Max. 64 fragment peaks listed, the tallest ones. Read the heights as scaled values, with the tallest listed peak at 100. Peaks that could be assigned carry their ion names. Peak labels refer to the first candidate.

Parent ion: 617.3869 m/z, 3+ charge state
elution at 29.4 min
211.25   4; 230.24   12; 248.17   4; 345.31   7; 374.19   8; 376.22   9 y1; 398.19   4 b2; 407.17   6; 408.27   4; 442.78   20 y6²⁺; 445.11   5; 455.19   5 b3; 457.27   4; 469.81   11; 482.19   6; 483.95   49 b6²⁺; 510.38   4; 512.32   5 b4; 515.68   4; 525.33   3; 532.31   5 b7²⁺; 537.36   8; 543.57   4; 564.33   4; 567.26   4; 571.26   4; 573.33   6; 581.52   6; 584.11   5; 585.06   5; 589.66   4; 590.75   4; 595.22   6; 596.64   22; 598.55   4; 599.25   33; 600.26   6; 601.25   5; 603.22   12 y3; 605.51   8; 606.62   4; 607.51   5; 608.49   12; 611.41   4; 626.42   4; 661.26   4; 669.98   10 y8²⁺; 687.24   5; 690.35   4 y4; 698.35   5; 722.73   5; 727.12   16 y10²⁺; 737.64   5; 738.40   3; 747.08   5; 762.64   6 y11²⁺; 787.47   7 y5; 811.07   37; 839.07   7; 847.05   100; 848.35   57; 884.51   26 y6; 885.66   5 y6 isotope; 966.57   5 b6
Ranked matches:
1. [TMT6plex]-PAGGPK[TMT6plex]PPSGK[Acetyl]K[TMT6plex] (99%)
Formula: C76[13C]12H147N18[15N]3O21
Monoisotopic mass: 1849.1394 Da
Precursor error: -0.3 ppm
Share of listed intensity explained: 28%
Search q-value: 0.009
Protein's organism: Homo sapiens
Order taken from the database: P5-K6, G10-K11

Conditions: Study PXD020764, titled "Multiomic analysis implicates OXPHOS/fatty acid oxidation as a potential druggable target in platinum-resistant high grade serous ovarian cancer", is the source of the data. The sample was prepared from Homo sapiens. Recorded for this sample: material: cells; health: high grade serous ovarian cancer; extract: acetyl-lysine peptide enrichment (acetylome); multiplexed conditions: cell line pairs (platinum-sensitive and resistant), carboplatin 8 h, 24 h or vehicle, plus bridge channel. Protein digestion was performed with trypsin. Tandem mass spectra were obtained on Orbitrap Fusion by means of CID fragmentation. Low-resolution MS/MS; allow 0.5 m/z on fragment masses.